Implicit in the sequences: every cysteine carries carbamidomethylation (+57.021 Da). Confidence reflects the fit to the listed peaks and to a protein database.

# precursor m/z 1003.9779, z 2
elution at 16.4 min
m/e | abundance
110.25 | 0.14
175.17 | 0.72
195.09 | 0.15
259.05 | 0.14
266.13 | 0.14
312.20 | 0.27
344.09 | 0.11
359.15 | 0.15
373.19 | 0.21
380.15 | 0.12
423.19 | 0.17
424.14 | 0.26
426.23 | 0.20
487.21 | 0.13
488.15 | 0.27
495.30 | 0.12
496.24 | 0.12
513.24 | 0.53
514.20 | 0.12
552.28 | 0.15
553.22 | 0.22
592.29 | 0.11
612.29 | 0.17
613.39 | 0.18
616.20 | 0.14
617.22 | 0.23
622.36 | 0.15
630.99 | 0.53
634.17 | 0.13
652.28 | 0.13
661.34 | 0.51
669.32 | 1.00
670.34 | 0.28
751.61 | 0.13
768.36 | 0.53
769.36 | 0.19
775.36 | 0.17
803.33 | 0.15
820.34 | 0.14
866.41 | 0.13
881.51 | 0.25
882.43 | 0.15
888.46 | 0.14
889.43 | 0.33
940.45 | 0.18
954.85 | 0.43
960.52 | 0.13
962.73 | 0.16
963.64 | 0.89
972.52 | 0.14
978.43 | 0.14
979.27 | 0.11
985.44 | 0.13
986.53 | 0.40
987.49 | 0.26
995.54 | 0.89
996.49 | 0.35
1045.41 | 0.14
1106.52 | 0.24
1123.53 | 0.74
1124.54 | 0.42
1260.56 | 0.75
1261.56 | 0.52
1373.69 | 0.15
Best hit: QM(ox)NDEIHQNLVGVSNHR (prob. 0.99)
Modified residues: oxidation on M2
Molecular formula: C81H131N29O29S
Mass error: +1.2 ppm
Explained intensity: 61%
Backbone bonds with an ion: 12 of 16
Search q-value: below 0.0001
From protein: Pyruvate formate-lyase 1-activating enzyme (pflA, P0A9N6)
Residues: 133-149
Neutral mass: 2005.941 Da
Stretches of unproven order: Q1-E5
Peak identities:
- y1, 175.17
- b2-NH3, 259.05
- y2, 312.20
- b3-NH3, 373.19
- y3, 426.23
- b4-H2O, 487.21
- b4-NH3, 488.15
- y4-H2O, 495.30
- y4, 513.24
- y4 isotope, 514.20
- y5, 612.29
- b5-H2O, 616.20
- b5-NH3, 617.22
- y11 2+, 630.99
- b5, 634.17
- y6-NH3, 652.28
- y6, 669.32
- y6 isotope, 670.34
- y7, 768.36
- y7 isotope, 769.36
- b7-H2O or y15 2+, 866.41
- y8, 881.51
- y8 isotope, 882.43
- y9, 995.54
- y9 isotope, 996.49
- y10-NH3, 1106.52
- y10, 1123.53
- y10 isotope, 1124.54
- y11, 1260.56
- y11 isotope, 1261.56
- y12, 1373.69

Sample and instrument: The sample originates from Escherichia coli. Protease: trypsin. Instrument: Orbitrap Fusion Lumos, HCD. Low-resolution MS/MS; allow 0.5 m/z on fragment masses.